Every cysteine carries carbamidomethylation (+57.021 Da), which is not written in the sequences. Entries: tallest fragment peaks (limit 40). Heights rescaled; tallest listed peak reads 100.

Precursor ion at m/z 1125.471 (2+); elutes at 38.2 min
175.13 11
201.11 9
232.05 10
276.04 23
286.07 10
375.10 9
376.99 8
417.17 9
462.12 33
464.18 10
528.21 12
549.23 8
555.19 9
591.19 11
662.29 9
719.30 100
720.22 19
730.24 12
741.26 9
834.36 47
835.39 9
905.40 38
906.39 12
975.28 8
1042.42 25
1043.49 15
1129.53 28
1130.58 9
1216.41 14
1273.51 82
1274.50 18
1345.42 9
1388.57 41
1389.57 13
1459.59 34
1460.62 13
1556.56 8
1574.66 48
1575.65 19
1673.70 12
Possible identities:
1. LSTDCVDADGSSHADGAEWTR: 0.99
Modifications: only the fixed ones | Formula: C90H136N28O38S | Share of listed intensity explained: 91% | Bonds covered: 19 of 20 | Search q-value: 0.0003 | Neutral mass: 2248.927 Da | Residues whose order the peaks leave open: L1-S2
Annotation:
175.13 11 y1
201.11 9 b2
232.05 10 n/a
276.04 23 y2
286.07 10 n/a
375.10 9 n/a
376.99 8 n/a
417.17 9 b4
462.12 33 y3
464.18 10 n/a
528.21 12 n/a
549.23 8 a5
555.19 9 n/a
591.19 11 y4
662.29 9 y5
719.30 100 y6
720.22 19 y6 isotope
730.24 12 y14++
741.26 9 n/a
834.36 47 y7
835.39 9 y7 isotope
905.40 38 y8
906.39 12 y8 isotope
975.28 8 y18++
1042.42 25 y9
1043.49 15 y9 isotope
1129.53 28 y10
1130.58 9 y10 isotope
1216.41 14 y11
1273.51 82 y12
1274.50 18 y12 isotope
1345.42 9 b13
1388.57 41 y13
1389.57 13 y13 isotope
1459.59 34 y14
1460.62 13 y14 isotope
1556.56 8 y15-H2O
1574.66 48 y15
1575.65 19 y15 isotope
1673.70 12 y16

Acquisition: Proteolysis was carried out with trypsin. Fragmentation: HCD. MS2 resolution: low (0.5 m/z tolerance).